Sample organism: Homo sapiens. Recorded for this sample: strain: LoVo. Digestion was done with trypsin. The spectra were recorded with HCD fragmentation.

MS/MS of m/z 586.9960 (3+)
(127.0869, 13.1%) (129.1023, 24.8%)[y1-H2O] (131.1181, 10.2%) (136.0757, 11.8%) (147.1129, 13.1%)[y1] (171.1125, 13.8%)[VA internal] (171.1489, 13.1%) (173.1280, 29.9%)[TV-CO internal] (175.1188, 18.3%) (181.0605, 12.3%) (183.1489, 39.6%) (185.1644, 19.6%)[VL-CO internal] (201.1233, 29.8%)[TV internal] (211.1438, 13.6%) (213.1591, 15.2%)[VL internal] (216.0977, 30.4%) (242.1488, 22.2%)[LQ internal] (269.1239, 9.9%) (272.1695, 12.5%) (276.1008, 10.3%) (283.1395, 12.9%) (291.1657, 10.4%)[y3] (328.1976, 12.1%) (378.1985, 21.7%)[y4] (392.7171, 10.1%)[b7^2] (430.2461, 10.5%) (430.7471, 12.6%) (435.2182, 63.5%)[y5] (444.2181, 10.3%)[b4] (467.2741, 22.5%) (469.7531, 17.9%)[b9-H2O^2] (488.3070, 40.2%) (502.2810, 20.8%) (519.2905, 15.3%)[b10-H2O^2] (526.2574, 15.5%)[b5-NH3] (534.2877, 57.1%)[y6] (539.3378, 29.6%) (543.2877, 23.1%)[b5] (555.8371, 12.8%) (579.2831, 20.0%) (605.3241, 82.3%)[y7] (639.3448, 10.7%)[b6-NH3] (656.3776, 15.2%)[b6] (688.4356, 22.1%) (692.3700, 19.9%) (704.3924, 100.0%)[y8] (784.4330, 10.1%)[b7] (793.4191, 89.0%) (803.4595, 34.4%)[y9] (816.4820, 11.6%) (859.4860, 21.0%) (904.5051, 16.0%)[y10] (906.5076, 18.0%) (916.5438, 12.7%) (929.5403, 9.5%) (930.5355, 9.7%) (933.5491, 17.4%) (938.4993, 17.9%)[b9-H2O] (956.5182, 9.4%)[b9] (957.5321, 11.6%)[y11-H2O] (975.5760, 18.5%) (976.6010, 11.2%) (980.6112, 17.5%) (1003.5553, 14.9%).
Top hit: [+43.0058]-SQGKVLQATVVAVGSGSK, high, 98%
Chemical formula: C74H131N23O26 | Calculated monoisotopic mass: 1757.9636 Da | Precursor mass error: +1.5 ppm | Matched intensity: 51% | Bond coverage: 13 of 17 | Protein match: 10 kDa heat shock protein, mitochondrial (HSPE1, P61604) | Order taken from the database: S1-K4, G16-S17